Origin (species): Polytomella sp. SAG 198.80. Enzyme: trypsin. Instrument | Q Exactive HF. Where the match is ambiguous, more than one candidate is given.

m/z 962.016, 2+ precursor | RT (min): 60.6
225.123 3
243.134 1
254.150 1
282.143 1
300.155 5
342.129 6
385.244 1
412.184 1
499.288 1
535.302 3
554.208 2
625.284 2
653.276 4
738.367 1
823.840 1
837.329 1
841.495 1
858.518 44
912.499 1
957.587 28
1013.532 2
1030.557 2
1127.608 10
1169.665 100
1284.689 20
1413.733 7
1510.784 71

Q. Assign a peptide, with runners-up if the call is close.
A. ELGLPEDPDVPLLGFVGR 0.99

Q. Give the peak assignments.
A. [(535.302, "y(5)"), (858.518, "y(8)"), (957.587, "y(9)"), (1169.665, "y(11)"), (1284.689, "y(12)"), (1413.733, "y(13)"), (1510.784, "y(14)"), (243.134, "b(2)"), (300.155, "b(3)"), (841.495, "y(8)-NH3"), (225.123, "b(2)-H2O"), (282.143, "b(3)-H2O"), (342.129, "internal PED"), (554.208, "internal PEDPD"), (653.276, "internal PEDPDV")]

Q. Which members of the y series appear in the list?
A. y5, y8, y9, y11, y12, y13 and y14.

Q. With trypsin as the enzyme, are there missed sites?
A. It has none.

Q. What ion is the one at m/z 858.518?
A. The peak at m/z 858.518 is y(8): the last 8 residues (PLLGFVGR), charge 1+.

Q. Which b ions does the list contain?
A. b2 and b3.